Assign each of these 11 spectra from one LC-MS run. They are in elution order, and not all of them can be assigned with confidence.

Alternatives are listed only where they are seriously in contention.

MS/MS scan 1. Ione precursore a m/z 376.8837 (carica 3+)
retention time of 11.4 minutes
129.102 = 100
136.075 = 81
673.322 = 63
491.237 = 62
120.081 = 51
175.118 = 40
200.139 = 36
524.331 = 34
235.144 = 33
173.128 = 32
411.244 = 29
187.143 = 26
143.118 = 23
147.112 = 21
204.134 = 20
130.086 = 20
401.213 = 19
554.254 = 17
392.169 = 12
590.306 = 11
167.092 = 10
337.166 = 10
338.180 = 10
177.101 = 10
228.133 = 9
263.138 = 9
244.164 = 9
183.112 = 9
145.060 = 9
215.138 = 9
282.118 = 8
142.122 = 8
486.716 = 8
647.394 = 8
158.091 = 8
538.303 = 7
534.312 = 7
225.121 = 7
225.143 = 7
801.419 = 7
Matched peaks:
y1+ +R: 175.12
y5+: 673.32
y5++: 337.17
y6+ +K: 801.42
y6++: 401.21
b2+ +IT: 215.14
y1-NH3+: 158.09
a2+: 187.14
Proposed peptide: ITIKPQTD(cam)R (more likely than not)

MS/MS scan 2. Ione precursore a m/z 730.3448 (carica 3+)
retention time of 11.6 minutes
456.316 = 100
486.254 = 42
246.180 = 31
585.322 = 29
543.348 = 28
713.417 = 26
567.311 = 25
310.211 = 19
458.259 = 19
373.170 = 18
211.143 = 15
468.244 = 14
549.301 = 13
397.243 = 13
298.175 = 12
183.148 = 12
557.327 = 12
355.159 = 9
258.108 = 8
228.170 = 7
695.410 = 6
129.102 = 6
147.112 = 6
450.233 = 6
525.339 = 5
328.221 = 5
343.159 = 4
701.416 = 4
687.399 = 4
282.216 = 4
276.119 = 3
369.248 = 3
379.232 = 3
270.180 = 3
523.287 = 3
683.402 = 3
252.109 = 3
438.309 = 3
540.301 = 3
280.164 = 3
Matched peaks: nothing assigned
Proposed peptide: unknown

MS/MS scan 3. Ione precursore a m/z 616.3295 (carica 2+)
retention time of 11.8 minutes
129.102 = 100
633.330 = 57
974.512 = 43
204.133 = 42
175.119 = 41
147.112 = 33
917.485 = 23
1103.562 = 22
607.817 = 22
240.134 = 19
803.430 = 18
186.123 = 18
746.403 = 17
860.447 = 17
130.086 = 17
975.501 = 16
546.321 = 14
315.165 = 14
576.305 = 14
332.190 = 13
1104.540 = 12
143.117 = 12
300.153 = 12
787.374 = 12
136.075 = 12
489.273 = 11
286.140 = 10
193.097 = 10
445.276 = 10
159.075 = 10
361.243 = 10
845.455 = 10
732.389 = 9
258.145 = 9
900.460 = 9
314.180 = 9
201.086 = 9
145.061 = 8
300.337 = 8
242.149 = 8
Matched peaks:
y1+ +K: 147.11
y2+ +G: 204.13
y3+ +Q: 332.19
y4+ +L: 445.28
y5+ +T: 546.32
y6+ +E(cam): 732.39
y8+ +EL: 974.51
y9+ +E: 1103.56
b2+ +KE: 258.15
b6+: 787.37
b7+ +L: 900.46
y1-H2O+: 129.10
y1-NH3+: 130.09
y2-H2O+: 186.12
y3-H2O+: 314.18
y3-NH3+: 315.17
b2-H2O+: 240.13
precursor-NH3++: 607.82
Proposed peptide: KEELE(cam)TLQGK (more likely than not)

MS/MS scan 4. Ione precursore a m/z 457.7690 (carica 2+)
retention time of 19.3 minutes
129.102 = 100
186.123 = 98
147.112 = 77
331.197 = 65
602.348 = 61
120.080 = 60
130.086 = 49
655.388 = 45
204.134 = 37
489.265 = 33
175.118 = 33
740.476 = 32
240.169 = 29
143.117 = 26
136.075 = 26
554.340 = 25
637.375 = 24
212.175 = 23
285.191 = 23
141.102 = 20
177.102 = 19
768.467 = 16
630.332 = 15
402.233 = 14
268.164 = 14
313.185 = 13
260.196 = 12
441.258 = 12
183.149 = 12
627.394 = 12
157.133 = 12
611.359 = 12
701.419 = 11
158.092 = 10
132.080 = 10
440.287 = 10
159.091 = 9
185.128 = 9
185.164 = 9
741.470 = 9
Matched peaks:
y1+ +K: 147.11
y3+ +SP: 331.20
y4+ +A: 402.23
b1+ +(cam)-K: 186.12
b2+ +V: 285.19
y1-H2O+: 129.10
y1-NH3+: 130.09
y3-H2O+: 313.19
b2-NH3+: 268.16
Proposed peptide: (cam)-KVIDASPK (more likely than not) or K(cam)VIDASPK (less likely)
Positional isomers that this scan does not fully resolve.

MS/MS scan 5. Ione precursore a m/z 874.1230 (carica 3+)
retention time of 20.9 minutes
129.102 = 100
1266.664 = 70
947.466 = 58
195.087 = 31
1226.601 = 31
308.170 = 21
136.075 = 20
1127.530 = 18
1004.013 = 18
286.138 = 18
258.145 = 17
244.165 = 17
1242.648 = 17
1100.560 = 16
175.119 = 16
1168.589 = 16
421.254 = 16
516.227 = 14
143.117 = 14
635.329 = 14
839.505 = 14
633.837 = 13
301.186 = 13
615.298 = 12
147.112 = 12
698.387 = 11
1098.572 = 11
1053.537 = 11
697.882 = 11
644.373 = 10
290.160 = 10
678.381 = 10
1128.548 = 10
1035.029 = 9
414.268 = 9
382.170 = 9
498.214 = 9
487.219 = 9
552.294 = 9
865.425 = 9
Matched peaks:
y1+ +K: 147.11
y2+ +P: 244.17
y3+ +G: 301.19
y4+ +L: 414.27
y8+: 839.51
y11+ +SGD: 1098.57
y13+ +PA: 1266.66
y13++: 633.84
y14++ +K: 697.88
y21++: 1035.03
y22++ +M: 1100.56
b2+ +HG: 195.09
b3+ +L: 308.17
b4+ +I: 421.25
b5+ +M: 552.29
b11+: 1127.53
b12+ +V: 1226.60
y1-H2O+: 129.10
b3-H2O+: 290.16
internal VTG: 258.15
y14++ isotope: 698.39
Proposed peptide: HGLIMGC(pam)SVTGVKPASGDSPLQLGPK (more likely than not)

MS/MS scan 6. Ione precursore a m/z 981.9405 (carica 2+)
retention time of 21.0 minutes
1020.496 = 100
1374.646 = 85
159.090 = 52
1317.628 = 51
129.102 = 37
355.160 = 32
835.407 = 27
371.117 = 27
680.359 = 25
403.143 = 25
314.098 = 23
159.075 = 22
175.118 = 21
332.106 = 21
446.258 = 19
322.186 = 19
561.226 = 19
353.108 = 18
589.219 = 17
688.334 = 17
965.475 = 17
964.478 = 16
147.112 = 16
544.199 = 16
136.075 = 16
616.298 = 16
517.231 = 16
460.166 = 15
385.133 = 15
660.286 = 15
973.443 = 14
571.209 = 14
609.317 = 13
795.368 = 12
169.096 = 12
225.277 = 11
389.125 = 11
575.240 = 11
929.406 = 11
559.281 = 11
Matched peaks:
y1+ +K: 147.11
y4+ +GLE: 446.26
y5+ +Y: 609.32
y6+ +A: 680.36
y9+ +PQD: 1020.50
y12+ +PAE(cam): 1374.65
b3+ +ESD: 332.11
b4+ +A: 403.14
b5+ +W: 589.22
y1-H2O+: 129.10
b3-H2O+: 314.10
b4-H2O+: 385.13
b5-H2O+: 571.21
a5+: 561.23
internal PA: 169.10
internal PAE(cam): 355.16
internal PQDAY: 575.24
immonium Y: 136.08
immonium W: 159.09
Proposed peptide: ESDAWPAE(cam)PQDAYGLEK (more likely than not)

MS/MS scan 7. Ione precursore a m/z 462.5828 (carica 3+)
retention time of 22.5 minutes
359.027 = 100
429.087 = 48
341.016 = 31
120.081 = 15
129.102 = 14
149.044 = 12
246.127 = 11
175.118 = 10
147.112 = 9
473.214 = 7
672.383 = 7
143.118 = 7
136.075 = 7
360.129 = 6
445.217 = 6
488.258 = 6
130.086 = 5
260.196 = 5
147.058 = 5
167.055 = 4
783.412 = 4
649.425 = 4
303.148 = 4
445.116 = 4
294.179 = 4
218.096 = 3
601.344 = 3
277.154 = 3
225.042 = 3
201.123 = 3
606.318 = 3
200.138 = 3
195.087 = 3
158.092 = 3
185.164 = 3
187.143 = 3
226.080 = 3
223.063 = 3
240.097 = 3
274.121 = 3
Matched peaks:
y1+ +K: 147.11
y2+ +F: 294.18
y4+ +GH: 488.26
y5+ +I: 601.34
y6+ +A: 672.38
b4+: 360.13
b5+ +I: 473.21
y1-H2O+: 129.10
y1-NH3+: 130.09
y2-NH3+: 277.15
y7-NH3+: 783.41
a1+: 147.06
a2+: 218.10
a5+: 445.22
immonium F: 120.08
Proposed peptide: C(pam)AGGIIQAIGHFK (more likely than not)

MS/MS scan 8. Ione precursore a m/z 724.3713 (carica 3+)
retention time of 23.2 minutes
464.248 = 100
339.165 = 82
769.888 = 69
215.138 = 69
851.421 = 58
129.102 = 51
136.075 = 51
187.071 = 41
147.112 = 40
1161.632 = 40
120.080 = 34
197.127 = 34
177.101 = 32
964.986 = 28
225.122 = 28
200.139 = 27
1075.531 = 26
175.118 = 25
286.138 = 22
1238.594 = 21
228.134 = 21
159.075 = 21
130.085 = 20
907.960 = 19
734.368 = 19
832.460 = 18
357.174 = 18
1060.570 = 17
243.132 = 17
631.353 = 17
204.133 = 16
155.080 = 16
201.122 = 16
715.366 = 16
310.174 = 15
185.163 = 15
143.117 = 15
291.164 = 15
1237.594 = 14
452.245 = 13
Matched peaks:
y1+ +K: 147.11
y2+ +Y: 310.17
y4+ +PG: 464.25
y12++: 734.37
y13++ +A: 769.89
y14++ +Y: 851.42
y15++ +L: 907.96
y16++ +N: 964.99
b2+ +EL: 243.13
b3+ +N: 357.17
y1-H2O+: 129.10
y1-NH3+: 130.09
y10-NH3+: 1237.59
b2-H2O+: 225.12
b3-H2O+: 339.17
b4-H2O+: 452.25
a2+: 215.14
internal PG: 155.08
internal LN-CO: 200.14
internal SL: 201.12
internal LN: 228.13
immonium Y: 136.08
y10-NH3+ isotope: 1238.59
Proposed peptide: ELNLYANVRPC(pam)YSLPGYK (less likely)

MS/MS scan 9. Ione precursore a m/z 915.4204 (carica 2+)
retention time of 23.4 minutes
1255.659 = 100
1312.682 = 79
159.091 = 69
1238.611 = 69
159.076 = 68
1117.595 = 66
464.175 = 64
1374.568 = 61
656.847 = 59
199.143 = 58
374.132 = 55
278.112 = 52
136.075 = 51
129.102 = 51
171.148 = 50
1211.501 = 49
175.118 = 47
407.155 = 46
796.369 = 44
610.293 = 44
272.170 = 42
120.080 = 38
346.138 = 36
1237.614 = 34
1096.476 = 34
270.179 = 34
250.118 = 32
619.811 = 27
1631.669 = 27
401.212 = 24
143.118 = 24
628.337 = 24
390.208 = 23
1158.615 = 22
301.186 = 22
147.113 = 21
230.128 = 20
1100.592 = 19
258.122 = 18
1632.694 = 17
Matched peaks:
y1+ +R: 175.12
y3+ +SQ: 390.21
y5+ +GY: 610.29
y6+ +W: 796.37
y8+ +NE(cam): 1096.48
y9+ +D: 1211.50
y10+ +Y: 1374.57
y12+ +AW: 1631.67
b2+ +VV: 199.14
b3+ +A: 270.18
a2+: 171.15
immonium Y: 136.08
immonium W: 159.09
Proposed peptide: VVAWYDNE(cam)WGYSQR (more likely than not)

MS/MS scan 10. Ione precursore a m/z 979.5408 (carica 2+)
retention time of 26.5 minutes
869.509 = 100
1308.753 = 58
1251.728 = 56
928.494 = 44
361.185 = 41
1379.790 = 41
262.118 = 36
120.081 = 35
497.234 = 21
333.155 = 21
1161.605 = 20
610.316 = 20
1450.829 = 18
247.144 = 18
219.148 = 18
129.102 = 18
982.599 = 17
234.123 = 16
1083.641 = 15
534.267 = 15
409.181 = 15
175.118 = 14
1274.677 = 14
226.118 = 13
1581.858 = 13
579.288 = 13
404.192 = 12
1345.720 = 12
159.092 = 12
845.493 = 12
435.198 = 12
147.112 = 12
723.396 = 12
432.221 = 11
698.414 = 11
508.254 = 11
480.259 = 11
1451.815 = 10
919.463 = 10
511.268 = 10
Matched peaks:
y1+ +K: 147.11
y7+: 869.51
y8+ +L: 982.60
y9+ +T: 1083.64
y11+ +PA: 1251.73
y12+ +G: 1308.75
y13+ +A: 1379.79
y14+ +A: 1450.83
b2+ +VF: 247.14
b3+ +N: 361.19
b4+ +F: 508.25
b5+ +A: 579.29
y1-H2O+: 129.10
a2+: 219.15
a4+: 480.26
internal AGP: 226.12
internal FN-CO: 234.12
internal FN: 262.12
internal NFA: 333.16
internal NFAA: 404.19
internal PE(cam)NV: 497.23
internal PE(cam)NVL: 610.32
immonium F: 120.08
Proposed peptide: VFNFAAGPATLPE(cam)NVLLK (more likely than not)

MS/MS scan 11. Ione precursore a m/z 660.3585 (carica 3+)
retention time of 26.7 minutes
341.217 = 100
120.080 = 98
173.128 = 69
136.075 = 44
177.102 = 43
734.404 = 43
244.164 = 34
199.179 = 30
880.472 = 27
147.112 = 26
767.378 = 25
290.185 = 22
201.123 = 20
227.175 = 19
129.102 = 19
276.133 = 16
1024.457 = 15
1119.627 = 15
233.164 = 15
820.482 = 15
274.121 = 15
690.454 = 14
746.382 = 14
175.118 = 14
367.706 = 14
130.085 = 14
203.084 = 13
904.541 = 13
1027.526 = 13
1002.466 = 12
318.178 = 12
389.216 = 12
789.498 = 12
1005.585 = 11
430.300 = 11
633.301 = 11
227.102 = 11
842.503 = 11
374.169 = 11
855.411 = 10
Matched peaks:
y1+ +K: 147.11
y2+ +P: 244.16
y3+ +P: 341.22
y7+: 842.50
b5+: 633.30
b6+ +I: 746.38
b8+ +YD: 1024.46
y1-H2O+: 129.10
y1-NH3+: 130.09
internal IFQ: 389.22
immonium F: 120.08
immonium Y: 136.08
Proposed peptide: (cam)-GFKDQIYDIFQLLPPK (less likely) or GFKD(cam)QIYDIFQLLPPK (less likely)
Positional isomers that this scan does not fully resolve.

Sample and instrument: Sample from Arabidopsis thaliana. Sample conditions: material: anthers; time: flower stage 12-15; extract: immunoprecipitate. The peptides result from digestion with trypsin. Instrument = LTQ; fragmentation = HCD.